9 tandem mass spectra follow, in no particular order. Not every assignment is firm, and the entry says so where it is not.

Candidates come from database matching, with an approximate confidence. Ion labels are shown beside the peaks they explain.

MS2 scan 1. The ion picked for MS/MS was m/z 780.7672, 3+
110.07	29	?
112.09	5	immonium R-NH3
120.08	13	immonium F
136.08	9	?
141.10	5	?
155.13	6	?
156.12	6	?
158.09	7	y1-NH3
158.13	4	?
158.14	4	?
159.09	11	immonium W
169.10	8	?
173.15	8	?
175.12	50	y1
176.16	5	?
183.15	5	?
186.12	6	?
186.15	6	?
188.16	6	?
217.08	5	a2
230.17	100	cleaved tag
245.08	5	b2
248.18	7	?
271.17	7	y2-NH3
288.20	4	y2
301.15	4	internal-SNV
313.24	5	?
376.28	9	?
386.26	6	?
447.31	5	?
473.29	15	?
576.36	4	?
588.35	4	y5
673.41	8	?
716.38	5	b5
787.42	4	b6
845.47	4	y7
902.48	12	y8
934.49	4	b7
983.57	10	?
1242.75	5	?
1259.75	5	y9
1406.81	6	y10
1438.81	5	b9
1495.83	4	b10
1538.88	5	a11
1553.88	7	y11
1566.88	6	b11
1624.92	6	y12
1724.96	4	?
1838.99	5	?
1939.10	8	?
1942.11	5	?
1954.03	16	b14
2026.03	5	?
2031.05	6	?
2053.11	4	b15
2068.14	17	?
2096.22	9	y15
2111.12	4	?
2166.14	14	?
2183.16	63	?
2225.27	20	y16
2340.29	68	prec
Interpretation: DEGGK[TMT6plex]AFFK[TMT6plex]GAWSNVLR, probability 0.99

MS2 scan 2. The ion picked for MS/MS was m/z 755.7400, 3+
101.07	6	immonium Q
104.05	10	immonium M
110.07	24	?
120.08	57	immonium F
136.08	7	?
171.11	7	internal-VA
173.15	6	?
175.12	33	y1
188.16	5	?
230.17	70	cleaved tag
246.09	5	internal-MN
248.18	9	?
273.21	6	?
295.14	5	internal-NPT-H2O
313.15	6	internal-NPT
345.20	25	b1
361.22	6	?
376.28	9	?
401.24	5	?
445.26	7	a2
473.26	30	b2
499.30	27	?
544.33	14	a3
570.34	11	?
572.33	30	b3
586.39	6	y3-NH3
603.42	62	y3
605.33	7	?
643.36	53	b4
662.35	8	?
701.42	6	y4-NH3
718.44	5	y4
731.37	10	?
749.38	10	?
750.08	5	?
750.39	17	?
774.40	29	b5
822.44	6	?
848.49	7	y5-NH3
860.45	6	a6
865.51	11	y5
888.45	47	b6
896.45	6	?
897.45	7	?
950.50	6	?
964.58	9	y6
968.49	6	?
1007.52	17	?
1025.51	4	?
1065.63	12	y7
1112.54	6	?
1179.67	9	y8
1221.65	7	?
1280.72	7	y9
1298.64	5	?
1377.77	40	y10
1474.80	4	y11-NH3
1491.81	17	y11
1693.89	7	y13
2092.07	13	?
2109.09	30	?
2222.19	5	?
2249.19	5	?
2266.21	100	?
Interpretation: [TMT6plex]-N[Deamidated]QVAMNPTNTVFDAK[TMT6plex]R, probability 0.99

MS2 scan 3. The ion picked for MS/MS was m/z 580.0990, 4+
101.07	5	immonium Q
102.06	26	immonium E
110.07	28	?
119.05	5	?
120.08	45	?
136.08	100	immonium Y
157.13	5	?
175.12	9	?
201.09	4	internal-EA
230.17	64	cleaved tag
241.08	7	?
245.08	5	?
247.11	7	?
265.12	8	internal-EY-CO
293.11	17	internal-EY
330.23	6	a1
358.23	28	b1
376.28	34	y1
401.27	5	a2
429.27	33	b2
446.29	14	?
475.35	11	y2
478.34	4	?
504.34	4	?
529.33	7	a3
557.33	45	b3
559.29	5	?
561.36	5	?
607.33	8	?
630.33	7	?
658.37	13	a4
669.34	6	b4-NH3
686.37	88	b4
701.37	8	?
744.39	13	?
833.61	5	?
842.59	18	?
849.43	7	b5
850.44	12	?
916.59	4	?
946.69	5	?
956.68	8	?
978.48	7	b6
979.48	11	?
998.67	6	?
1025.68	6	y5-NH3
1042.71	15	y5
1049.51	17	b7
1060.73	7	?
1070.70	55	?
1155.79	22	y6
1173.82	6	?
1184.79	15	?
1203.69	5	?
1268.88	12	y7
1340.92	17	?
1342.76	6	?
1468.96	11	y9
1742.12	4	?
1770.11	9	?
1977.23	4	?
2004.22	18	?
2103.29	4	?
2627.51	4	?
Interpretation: [TMT6plex]-QAQEYEALLN[Ammonia-loss]IK[TMT6plex]VK[TMT6plex], probability 0.75

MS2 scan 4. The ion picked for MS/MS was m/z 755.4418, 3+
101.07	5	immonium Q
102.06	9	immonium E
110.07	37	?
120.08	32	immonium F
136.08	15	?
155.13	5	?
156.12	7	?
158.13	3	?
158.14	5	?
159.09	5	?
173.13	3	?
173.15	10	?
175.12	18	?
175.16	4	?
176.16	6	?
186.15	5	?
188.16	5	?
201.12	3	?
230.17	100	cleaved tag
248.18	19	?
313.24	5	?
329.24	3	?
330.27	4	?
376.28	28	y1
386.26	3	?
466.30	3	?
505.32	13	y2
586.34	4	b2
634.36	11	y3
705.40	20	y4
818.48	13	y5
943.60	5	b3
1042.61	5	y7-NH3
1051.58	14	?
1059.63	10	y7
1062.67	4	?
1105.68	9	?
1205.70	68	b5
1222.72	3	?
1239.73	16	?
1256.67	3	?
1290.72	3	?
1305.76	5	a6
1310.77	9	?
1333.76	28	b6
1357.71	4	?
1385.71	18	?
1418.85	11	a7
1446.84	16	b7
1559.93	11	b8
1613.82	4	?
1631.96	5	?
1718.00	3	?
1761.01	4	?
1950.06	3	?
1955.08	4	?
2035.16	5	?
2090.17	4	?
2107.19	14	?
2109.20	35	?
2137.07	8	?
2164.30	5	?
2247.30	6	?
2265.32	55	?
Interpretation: [TMT6plex]-QK[Succinyl]K[TMT6plex]FDQLLAEEK[TMT6plex], probability 0.90

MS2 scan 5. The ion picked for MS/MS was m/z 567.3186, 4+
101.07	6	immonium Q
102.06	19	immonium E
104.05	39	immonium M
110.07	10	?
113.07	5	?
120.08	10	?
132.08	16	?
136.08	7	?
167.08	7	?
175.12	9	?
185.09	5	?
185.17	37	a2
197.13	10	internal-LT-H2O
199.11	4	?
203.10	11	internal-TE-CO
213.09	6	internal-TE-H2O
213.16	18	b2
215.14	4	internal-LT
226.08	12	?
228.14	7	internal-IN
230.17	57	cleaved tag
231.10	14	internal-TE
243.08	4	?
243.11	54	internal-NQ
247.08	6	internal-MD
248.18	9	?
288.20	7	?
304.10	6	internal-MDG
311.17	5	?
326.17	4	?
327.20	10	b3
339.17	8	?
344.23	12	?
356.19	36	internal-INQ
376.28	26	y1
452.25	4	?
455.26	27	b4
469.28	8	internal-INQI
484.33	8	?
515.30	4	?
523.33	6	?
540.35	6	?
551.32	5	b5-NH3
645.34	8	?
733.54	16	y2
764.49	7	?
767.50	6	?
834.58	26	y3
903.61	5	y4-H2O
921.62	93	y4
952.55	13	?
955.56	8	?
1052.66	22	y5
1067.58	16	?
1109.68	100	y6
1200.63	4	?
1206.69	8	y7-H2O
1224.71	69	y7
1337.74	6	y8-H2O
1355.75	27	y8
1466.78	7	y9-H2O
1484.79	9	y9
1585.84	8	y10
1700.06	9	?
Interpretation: VINQILTEMDGMSTK[TMT6plex]K[TMT6plex], probability 0.99

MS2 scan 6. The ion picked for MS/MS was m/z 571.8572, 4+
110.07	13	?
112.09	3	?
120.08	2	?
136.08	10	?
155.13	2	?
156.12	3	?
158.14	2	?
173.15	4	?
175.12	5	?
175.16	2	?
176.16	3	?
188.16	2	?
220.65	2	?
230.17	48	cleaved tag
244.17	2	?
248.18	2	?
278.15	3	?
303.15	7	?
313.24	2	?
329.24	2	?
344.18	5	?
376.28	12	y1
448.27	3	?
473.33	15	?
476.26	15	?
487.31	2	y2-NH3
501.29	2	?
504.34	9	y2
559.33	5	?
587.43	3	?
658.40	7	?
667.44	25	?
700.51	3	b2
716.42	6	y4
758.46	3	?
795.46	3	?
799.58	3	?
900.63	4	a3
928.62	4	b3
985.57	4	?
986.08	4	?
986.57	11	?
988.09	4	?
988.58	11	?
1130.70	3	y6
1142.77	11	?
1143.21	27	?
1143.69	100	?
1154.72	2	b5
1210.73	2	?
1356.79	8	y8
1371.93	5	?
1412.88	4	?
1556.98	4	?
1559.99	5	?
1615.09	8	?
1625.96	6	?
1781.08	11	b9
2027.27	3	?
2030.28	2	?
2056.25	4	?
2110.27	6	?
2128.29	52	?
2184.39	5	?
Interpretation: [TMT6plex]-IK[TMT6plex]K[Succinyl]PEGK[TMT6plex]PDQK[TMT6plex], probability 0.40

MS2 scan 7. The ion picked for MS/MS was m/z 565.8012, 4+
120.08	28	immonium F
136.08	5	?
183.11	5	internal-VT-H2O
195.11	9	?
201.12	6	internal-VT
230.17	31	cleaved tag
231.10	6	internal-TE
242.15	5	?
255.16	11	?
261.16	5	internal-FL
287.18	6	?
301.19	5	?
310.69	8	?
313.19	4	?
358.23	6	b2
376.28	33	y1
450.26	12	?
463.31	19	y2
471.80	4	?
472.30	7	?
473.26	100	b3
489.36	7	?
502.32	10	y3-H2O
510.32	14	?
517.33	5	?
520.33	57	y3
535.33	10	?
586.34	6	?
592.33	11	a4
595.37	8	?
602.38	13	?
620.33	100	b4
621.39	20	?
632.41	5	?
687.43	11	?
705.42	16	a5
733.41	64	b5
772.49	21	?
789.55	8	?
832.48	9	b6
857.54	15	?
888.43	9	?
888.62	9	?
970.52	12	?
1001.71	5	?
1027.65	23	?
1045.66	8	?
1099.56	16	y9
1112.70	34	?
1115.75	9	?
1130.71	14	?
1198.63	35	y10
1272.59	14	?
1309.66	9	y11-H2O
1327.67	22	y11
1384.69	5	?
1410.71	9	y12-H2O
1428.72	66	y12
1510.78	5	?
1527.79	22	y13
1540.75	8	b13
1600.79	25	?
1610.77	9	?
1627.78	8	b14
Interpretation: [TMT6plex]-GADFLVTEVENGGSLGSK[TMT6plex] and a sodium ion in place of a proton (+21.982 Da), position not fixed by the fragments, probability 0.90

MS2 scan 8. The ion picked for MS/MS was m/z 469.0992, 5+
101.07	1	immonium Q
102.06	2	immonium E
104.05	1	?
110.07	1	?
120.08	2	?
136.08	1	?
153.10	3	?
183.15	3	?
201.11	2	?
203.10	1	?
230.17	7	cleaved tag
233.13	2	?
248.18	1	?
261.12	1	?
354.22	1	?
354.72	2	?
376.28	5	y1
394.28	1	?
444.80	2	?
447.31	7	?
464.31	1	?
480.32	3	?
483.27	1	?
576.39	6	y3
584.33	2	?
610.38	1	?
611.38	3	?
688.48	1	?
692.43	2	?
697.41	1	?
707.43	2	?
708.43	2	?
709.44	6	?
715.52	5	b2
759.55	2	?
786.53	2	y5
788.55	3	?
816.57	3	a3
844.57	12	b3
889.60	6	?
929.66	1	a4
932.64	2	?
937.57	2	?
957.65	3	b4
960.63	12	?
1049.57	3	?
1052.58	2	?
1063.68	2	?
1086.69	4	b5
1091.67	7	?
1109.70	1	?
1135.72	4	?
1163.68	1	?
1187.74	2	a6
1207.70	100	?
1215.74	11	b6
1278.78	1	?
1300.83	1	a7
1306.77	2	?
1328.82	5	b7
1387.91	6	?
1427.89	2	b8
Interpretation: K[TMT6plex]K[TMT6plex]ELEEIVQPIISK[TMT6plex], probability 0.90 / [TMT6plex]-KK[TMT6plex]ELEEIVQPIISK[TMT6plex], probability 0.10

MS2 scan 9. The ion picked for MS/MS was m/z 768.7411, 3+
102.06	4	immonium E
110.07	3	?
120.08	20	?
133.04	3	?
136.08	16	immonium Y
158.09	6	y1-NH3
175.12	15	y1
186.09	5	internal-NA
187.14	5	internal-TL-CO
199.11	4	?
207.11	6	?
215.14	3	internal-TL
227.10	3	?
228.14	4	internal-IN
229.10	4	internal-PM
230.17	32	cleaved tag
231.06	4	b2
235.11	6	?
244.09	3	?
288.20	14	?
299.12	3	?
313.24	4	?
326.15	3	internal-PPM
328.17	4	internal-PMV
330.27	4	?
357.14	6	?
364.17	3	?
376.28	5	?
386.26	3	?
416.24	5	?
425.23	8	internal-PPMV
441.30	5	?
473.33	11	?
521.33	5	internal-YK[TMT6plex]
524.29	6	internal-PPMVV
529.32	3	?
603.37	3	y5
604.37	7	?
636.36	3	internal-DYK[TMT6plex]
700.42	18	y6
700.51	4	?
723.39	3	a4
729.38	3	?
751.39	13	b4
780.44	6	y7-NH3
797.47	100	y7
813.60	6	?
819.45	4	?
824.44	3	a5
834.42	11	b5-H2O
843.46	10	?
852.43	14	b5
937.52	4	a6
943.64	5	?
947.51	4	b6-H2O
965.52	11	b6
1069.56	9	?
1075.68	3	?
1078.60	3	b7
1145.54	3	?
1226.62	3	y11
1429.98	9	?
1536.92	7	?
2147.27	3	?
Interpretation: DDYK[TMT6plex]TLINAEDPPMVVVR, probability 0.99

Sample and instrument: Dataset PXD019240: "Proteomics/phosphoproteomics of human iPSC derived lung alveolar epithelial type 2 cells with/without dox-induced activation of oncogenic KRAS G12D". Sample origin: Homo sapiens. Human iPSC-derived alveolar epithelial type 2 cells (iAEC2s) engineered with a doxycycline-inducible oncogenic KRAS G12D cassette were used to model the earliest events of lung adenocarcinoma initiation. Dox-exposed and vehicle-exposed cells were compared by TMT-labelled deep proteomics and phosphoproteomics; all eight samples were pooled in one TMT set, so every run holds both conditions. For digestion, trypsin was used. MS instrument: Q Exactive HF-X. The software merged each recognised isotope cluster into one peak at charge 1.